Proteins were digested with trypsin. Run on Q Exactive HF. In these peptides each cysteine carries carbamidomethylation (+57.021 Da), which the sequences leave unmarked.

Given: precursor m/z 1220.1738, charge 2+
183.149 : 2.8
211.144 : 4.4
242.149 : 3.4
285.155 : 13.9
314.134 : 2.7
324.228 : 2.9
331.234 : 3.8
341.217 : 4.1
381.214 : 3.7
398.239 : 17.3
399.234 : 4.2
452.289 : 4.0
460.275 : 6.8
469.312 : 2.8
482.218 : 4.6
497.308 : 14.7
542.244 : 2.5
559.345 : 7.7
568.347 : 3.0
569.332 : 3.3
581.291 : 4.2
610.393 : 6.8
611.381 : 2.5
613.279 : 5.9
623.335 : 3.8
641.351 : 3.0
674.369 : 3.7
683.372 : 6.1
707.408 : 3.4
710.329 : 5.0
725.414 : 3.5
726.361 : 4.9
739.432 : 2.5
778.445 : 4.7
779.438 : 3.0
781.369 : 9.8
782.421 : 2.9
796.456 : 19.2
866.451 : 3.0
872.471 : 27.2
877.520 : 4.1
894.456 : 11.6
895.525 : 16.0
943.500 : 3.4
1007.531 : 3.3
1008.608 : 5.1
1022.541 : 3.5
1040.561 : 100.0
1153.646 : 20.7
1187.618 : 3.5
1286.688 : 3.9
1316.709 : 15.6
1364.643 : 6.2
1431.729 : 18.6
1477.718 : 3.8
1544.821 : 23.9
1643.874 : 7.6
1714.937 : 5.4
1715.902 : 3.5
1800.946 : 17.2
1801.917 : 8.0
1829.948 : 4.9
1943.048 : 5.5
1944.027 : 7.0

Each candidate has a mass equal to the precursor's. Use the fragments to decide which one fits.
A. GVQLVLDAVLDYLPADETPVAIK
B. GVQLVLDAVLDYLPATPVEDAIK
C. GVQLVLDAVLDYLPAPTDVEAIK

C fits best. Matches among the b and y ions: 21 for A, 22 for B and 24 for C.

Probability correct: 99%
Assignments: [(331.23, "y3"), (460.28, "y4"), (559.35, "y5"), (674.37, "y6"), (872.47, "y8"), (943.50, "y9"), (1040.56, "y10"), (1153.65, "y11"), (1316.71, "y12"), (1431.73, "y13"), (1544.82, "y14"), (1643.87, "y15"), (1714.94, "y16"), (1829.95, "y17"), (1943.05, "y18"), (285.16, "b3"), (398.24, "b4"), (497.31, "b5"), (610.39, "b6"), (725.41, "b7"), (796.46, "b8"), (895.53, "b9"), (1008.61, "b10"), (1286.69, "b12"), (1022.54, "y10-18"), (381.21, "b4-17"), (707.41, "b7-18"), (778.45, "b8-18"), (877.52, "b9-18"), (469.31, "a5"), (183.15, "LP-28 internal"), (211.14, "LP internal"), (242.15, "QL internal"), (314.13, "PTD internal"), (341.22, "VQL internal"), (542.24, "PTDVE internal"), (581.29, "PAPTDV internal"), (613.28, "PTDVEA internal")]